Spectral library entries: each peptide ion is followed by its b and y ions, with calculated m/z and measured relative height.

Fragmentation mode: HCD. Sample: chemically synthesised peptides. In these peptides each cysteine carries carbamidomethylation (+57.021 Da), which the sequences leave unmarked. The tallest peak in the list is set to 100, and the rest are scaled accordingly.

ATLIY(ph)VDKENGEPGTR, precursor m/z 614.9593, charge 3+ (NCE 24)
173.092;14 "b2"
175.119;1 "y1"
215.624;5 "y4²⁺"
286.176;9 "b3"
399.260;6 "b4"
430.241;31 "y4"
494.246;1 "y9²⁺"
551.760;6 "y10²⁺"
557.265;3 "b9²⁺"
601.294;16 "y11²⁺"
614.286;39 "b10²⁺"
616.305;8 "y6"
642.290;1 "b5"
642.797;1 "b11²⁺"
707.319;4 "b12²⁺"
722.809;100 "y12²⁺"
730.348;8 "y7"
741.358;2 "b6"
779.351;89 "y13²⁺"
835.893;61 "y14²⁺"
856.385;1 "b7"
859.390;3 "y8"
886.417;3 "y15²⁺"
984.480;2 "b8"
1113.523;1 "b9"

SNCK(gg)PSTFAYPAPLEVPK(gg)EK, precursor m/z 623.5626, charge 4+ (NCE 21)
147.113;3 "y1"
202.082;7 "b2"
302.629;2 "b4²⁺"
308.177;24 "y4²⁺"
357.711;5 "y5²⁺"
362.113;4 "b3"
394.671;2 "b6²⁺"
445.195;2 "b7²⁺"
518.293;4 "y3"
527.301;42 "y8²⁺"
554.248;6 "b9²⁺"
562.819;3 "y9²⁺"
604.251;10 "b4"
611.346;32 "y10²⁺"
615.346;100 "y4"
635.780;10 "b10²⁺"
692.877;12 "y11²⁺"
714.414;15 "y5"
719.825;14 "b12²⁺"
728.396;2 "y12²⁺"
768.351;2 "b13²⁺"
801.930;2 "y13²⁺"
824.893;3 "b14²⁺"
843.457;20 "y6"
889.414;8 "b15²⁺"
956.541;7 "y7"
1036.452;1 "b8"
1053.594;13 "y8"
1107.489;7 "b9"
1221.684;4 "y10"

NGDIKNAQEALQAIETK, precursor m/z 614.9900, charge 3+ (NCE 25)
147.113;12 "y1"
248.160;18 "y2"
345.195;9 "y6²⁺"
357.182;9 "b7²⁺"
377.203;19 "y3"
401.737;13 "y7²⁺"
421.212;5 "b8²⁺"
485.733;15 "b9²⁺"
490.287;22 "y4"
501.777;4 "y9²⁺"
521.252;19 "b10²⁺"
528.278;17 "b5"
561.324;66 "y5"
565.806;4 "y10²⁺"
577.794;5 "b11²⁺"
641.823;5 "b12²⁺"
642.321;13 "b6"
658.346;3 "y12²⁺"
677.341;11 "b13²⁺"
689.383;100 "y6"
713.358;14 "b7"
722.394;5 "y13²⁺"
798.405;4 "b15²⁺"
802.467;62 "y7"
836.449;10 "y15²⁺"
841.416;12 "b8"
873.504;42 "y8"
970.459;32 "b9"
1002.547;38 "y9"
1041.496;31 "b10"
1130.605;4 "y10"
1154.580;11 "b11"

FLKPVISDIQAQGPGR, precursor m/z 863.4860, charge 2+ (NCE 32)
175.119;6 "y1"
261.160;4 "b2"
329.193;1 "y3"
386.215;4 "y4"
389.255;1 "b3"
514.273;2 "y5"
585.310;4 "y6"
620.836;1 "y12²⁺"
669.362;5 "y13²⁺"
698.460;2 "b6"
713.369;6 "y7"
733.410;15 "y14²⁺"
826.453;15 "y8"
941.480;6 "y9"
1028.512;23 "y10"
1141.596;15 "y11"
1240.664;8 "y12"
1337.717;100 "y13"
1465.812;3 "y14"

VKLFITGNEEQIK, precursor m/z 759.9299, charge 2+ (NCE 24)
147.113;17 "y1"
228.171;58 "b2"
260.197;8 "y2"
341.255;33 "b3"
488.323;25 "b4"
517.298;8 "y4"
601.407;33 "b5"
702.455;17 "b6"
710.396;33 "y12²⁺"
817.405;50 "y7"
918.453;100 "y8"
1031.537;58 "y9"
1178.605;75 "y10"
1291.689;83 "y11"

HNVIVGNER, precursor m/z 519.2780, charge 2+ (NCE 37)
175.119;29 "y1"
252.109;14 "b2"
351.178;4 "b3"
475.226;25 "y4"
574.294;44 "y5"
687.378;65 "y6"
786.447;100 "y7"
900.490;21 "y8"

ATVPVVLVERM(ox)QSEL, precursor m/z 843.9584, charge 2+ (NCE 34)
132.102;9 "y1"
173.092;48 "b2"
261.145;5 "y2"
272.160;10 "b3"
348.177;5 "y3"
369.213;19 "b4"
468.282;14 "b5"
567.350;5 "b6"
623.271;2 "y5"
708.382;9 "y12²⁺"
779.372;28 "y6"
908.414;57 "y7"
1007.483;83 "y8"
1064.646;9 "b10"
1120.567;100 "y9"
1211.682;2 "b11"
1219.635;98 "y10"
1318.703;24 "y11"
1339.740;5 "b12"
1415.756;78 "y12"
1426.772;2 "b13"